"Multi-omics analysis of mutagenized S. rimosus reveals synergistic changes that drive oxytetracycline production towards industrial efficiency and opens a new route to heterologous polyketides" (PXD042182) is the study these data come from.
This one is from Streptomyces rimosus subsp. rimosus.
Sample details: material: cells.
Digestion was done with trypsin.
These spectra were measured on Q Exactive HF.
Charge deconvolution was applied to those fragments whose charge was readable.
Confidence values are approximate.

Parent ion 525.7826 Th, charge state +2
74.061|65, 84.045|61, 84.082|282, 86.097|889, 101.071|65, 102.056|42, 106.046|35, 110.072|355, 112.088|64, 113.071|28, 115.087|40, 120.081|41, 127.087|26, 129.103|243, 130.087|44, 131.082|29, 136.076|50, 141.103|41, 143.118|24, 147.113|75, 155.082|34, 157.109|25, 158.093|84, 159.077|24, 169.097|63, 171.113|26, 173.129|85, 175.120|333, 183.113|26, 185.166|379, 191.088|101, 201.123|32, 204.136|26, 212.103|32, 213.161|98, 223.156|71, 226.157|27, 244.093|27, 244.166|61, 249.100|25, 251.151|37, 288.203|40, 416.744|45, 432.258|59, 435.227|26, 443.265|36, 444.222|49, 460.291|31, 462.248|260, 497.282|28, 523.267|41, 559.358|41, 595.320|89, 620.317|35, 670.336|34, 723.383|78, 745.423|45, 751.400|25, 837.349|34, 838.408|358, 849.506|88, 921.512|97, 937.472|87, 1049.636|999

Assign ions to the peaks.
175.12 y1 +R
432.26 y4 +GTV
595.32 y5 +Y
723.38 y6 +Q
838.41 y7 +D
937.47 y8 +V
213.16 b2 +IV
157.11 y1-H2O
158.09 y1-NH3
185.17 a2
74.06 immonium T
84.05 immonium Q-NH3
86.10 immonium L/I
101.07 immonium Q
112.09 immonium R-NH3
136.08 immonium Y

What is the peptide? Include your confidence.
IVDQYGTVR, 0.99